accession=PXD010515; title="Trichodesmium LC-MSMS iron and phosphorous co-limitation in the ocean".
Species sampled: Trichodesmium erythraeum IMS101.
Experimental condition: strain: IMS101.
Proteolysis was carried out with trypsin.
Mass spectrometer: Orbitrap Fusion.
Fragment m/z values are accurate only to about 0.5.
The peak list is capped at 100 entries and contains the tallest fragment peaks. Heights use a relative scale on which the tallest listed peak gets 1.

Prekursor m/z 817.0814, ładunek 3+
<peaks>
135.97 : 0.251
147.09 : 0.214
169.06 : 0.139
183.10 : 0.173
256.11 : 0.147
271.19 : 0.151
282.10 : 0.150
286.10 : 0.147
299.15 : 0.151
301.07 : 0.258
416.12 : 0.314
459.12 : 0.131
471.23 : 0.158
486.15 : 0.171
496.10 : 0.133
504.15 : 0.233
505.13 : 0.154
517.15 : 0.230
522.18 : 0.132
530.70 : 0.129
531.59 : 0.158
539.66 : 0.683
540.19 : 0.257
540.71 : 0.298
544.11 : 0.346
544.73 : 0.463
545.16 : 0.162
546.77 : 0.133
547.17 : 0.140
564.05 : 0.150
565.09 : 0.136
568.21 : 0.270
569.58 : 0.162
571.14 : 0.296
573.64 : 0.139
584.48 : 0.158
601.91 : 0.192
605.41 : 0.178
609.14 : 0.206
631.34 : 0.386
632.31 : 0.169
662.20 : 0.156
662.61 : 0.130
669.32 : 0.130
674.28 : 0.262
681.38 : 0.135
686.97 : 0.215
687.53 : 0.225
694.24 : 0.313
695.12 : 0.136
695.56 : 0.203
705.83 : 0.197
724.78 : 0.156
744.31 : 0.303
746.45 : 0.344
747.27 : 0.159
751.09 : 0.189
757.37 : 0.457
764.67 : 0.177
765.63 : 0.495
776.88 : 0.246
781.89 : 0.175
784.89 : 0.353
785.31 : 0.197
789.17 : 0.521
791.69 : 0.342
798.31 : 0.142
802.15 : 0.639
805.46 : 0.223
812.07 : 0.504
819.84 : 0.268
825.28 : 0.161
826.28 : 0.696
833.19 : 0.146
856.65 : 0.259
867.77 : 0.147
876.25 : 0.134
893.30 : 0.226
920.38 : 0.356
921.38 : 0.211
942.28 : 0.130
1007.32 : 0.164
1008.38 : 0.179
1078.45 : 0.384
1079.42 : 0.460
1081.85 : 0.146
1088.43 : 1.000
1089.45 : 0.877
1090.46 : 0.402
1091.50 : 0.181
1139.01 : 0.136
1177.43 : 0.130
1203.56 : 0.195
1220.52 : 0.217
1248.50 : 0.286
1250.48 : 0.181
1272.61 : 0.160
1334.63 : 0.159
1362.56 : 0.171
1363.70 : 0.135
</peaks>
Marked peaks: 147.09: y1+ +K; 416.12: y4+ +GLV; 544.11: y5+ +Q; 631.34: y6+ +S; 746.45: y7+ +D; 920.38: y9+ +SS; 1088.43: y11+ +PA; 544.73: y11++; 1272.61: y13+ +AL; 471.23: b5+; 893.30: b9+; 1007.32: b10+ +N; 504.15: b10++; 1078.45: b11+ +A; 539.66: b11++; 1177.43: b12+ +V; 1248.50: b13+ +A; 681.38: b14++ +L; 765.63: b16++ +PA; 135.97: immonium Y; 632.31: y6+ 13C; 747.27: y7+ 13C; 921.38: y9+ 13C; 1089.45: y11+ 13C
Peptide candidates:
#1 GRGVTSGYDNAVALPASSDSQGLVK, 99%
PTMs: none
Chemical formula: C103H169N31O38
Matched intensity: 33%
Backbone bonds with an ion: 13 of 24
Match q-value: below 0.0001
Order not shown by the fragments: G1-T5, S6-D9, P15-A16, G22-V24